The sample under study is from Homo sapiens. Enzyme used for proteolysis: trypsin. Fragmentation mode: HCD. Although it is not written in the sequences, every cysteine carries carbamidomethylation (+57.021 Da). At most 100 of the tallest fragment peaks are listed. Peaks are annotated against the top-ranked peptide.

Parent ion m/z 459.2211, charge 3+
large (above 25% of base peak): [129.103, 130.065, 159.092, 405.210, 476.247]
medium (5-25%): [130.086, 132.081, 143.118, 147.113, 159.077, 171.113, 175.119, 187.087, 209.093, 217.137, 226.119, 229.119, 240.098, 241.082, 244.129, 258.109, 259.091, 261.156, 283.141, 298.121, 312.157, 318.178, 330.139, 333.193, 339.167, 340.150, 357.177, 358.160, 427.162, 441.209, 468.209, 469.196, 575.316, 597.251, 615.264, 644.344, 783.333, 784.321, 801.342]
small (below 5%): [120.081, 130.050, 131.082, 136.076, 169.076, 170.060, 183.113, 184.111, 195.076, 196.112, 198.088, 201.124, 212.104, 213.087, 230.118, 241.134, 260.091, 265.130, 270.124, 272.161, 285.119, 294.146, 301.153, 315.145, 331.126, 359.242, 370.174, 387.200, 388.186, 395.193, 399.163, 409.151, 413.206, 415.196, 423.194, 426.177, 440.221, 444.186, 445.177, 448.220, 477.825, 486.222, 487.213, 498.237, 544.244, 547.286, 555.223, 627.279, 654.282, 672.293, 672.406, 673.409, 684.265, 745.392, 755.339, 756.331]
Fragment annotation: 476.247 y5; 159.092 imm W; 405.210 y4; 129.103 y1-H2O; 318.178 y3; 575.316 y6; 597.251 b5-H2O; 340.150 b3-NH3; 229.119 int EV; 258.109 b2; 241.082 b2-NH3; 240.098 b2-H2O; 143.118 int VA-CO; 261.156 y2; 147.113 y1; 468.209 b4-H2O; 171.113 int VA; 357.177 b3; 339.167 b3-H2O; 801.342 b6; 358.160 int EVE; 259.091 int EE; 615.264 b5; 159.077 int AS; 783.333 b6-H2O; 244.129 y2-NH3; 130.086 y1-NH3; 469.196 b4-NH3; 784.321 b6-NH3; 330.139 int ASGN; 486.222 b4; 388.186 y4-NH3; 201.124 int EV-CO; 131.082 y2++; 301.153 y3-NH3; 415.196 int EWV; 387.200 y4-H2O; 544.244 int VEEW
Leading candidate: QEVEEWVASGNK
Certainty: 0.99
Precursor error: -0.1 ppm; Matched intensity: 65%; Bond coverage: 10 of 11; From protein: Bifunctional methylenetetrahydrofolate dehydrogenase/cyclohydrolase, mitochondrial (MTHFD2, P13995); Location: 55-66; Neutral mass: 1374.641 Da; Order not fixed by the main ion series: Q1-E2